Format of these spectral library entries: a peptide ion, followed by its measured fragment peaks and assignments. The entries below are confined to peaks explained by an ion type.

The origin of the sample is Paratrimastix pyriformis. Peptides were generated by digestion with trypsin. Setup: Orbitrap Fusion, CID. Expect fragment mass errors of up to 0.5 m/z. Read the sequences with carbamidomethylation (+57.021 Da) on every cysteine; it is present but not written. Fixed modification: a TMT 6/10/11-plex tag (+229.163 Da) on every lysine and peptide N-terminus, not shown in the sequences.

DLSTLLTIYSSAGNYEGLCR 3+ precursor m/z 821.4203
- 335.1|0.260 "y(2)"
- 448.3|0.073 "y(3)"
- 505.2|0.601 "y(4)"
- 506.4|0.152 "y(4) 13C"
- 634.3|0.432 "y(5)"
- 635.4|0.097 "y(5) 13C"
- 646.3|0.088 "b(4)"
- 669.1|0.590 "b(10)^2"
- 689.1|0.139 "y(12)^2"
- 703.4|0.219 "b(11)-H2O^2"
- 739.2|0.908 "b(12)-H2O^2"
- 759.4|0.146 "b(5)"
- 776.7|0.168 "b(13)^2"
- 797.4|0.217 "y(6)"
- 798.5|0.131 "y(6) 13C"
- 911.5|0.239 "y(7)"
- 912.6|0.142 "y(7) 13C"
- 915.4|0.905 "b(15)^2"
- 955.7|0.136 "b(7)-H2O"
- 968.5|1.000 "y(8)"
- 969.5|0.571 "y(8) 13C"
- 973.7|0.156 "b(7)"
- 1039.5|0.250 "y(9)"
- 1040.5|0.135 "y(9) 13C"
- 1068.7|0.178 "b(8)-H2O"
- 1069.8|0.121 "b(8)-H2O 13C"
- 1086.7|0.353 "b(8)"
- 1087.8|0.285 "b(8) 13C"
- 1126.5|0.141 "y(10)"
- 1213.7|0.114 "y(11)"
- 1214.7|0.075 "y(11) 13C"
- 1249.9|0.136 "b(9)"
- 1250.9|0.110 "b(9) 13C"
- 1376.7|0.132 "y(12)"
- 1377.8|0.094 "y(12) 13C"
ID confidence: 99%

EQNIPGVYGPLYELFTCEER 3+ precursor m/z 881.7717
- 433.2|0.099 "y(3)"
- 593.2|0.506 "y(4)"
- 601.3|0.065 "b(3)"
- 643.1|0.088 "b(10)^2"
- 694.3|0.614 "y(5)"
- 695.3|0.173 "y(5) 13C"
- 699.5|0.206 "b(11)^2"
- 714.4|1.000 "b(4)"
- 715.4|0.335 "b(4) 13C"
- 729.1|0.323 "y(11)^2"
- 757.7|0.186 "y(12)^2"
- 781.0|0.261 "b(12)^2"
- 823.3|0.095 "y(6)-H2O"
- 841.3|0.625 "y(6)"
- 842.4|0.269 "y(6) 13C"
- 868.4|0.055 "b(6)"
- 901.9|0.080 "b(14)^2"
- 954.5|0.206 "y(7)"
- 965.8|0.274 "y(16)^2"
- 967.6|0.540 "b(7)"
- 968.7|0.187 "b(7) 13C"
- 975.5|0.094 "b(15)^2"
- 1083.6|0.212 "y(8)"
- 1084.6|0.106 "y(8) 13C"
- 1097.3|0.122 "b(17)-H2O^2"
- 1130.6|0.411 "b(8)"
- 1131.6|0.265 "b(8) 13C"
- 1187.8|0.329 "b(9)"
- 1188.7|0.117 "b(9) 13C"
- 1246.7|0.077 "y(9)"
- 1456.9|0.084 "y(11)"
ID confidence: 99%